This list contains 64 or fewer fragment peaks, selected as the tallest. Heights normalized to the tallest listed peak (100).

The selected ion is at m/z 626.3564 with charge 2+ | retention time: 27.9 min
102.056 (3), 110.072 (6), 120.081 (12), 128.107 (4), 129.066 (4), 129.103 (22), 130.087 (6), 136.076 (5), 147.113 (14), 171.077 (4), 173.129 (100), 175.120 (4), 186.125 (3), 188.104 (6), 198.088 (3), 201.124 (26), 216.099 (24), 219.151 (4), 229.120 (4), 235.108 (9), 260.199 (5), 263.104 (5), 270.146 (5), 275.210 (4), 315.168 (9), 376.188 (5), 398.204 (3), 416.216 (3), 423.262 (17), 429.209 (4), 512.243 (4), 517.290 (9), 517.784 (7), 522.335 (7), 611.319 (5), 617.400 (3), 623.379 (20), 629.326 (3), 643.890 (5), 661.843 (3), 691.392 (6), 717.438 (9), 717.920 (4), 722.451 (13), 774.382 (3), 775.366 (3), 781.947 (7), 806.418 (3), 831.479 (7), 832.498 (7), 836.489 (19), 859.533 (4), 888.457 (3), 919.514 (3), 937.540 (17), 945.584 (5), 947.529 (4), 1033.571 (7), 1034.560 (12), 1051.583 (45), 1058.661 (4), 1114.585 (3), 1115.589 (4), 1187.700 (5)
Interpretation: SINTNVTVYLK
Estimated confidence: confident
Other candidates: none found
Chemical formula: C56H94N14O18
Mass error: +8.9 ppm
Share of listed intensity explained: 71%
Backbone bonds with an ion: 9 of 10
Organism: Methanococcus maripaludis
Measured neutral mass: 1250.698 Da
Stretches of unproven order: S1-I2
Identified fragments: y1-H2O+ at 129.103 | y1-NH3+ at 130.087 | Imm-Y at 136.076 | y1+ at 147.113 | a2+ at 173.129 | int(NT-CO) at 188.104 | int(NT-H2O) at 198.088 | b2+ at 201.124 | int(NT) at 216.099 | y2+ at 260.199 | b3+ at 315.168 | b4-H2O+ at 398.204 | b4+ at 416.216 | y3+ at 423.262 | int(NTNV) at 429.209 | b5-H2O+ at 512.243 | y9-H2O++ at 517.290 | y9-NH3++ at 517.784 | y4+ at 522.335 | b6-H2O+ at 611.319 | y5+ at 623.379 | b6+ at 629.326 | y6+ at 722.451 | y7+ at 836.489 | y8+ at 937.540 | y9-H2O+ at 1033.571 | y9-NH3+ at 1034.560 | y9+ at 1051.583

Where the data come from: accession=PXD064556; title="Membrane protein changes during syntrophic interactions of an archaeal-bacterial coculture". Species listed for the study: Nitratidesulfovibrio vulgaris str. Hildenborough and Methanococcus maripaludis S2. Conditions of this sample: material: whole cells; medium: CCMA medium, anaerobic, 37 °C; time: stationary phase. The protease here was trypsin. Which instrument and fragmentation? Orbitrap Exploris 480 and HCD.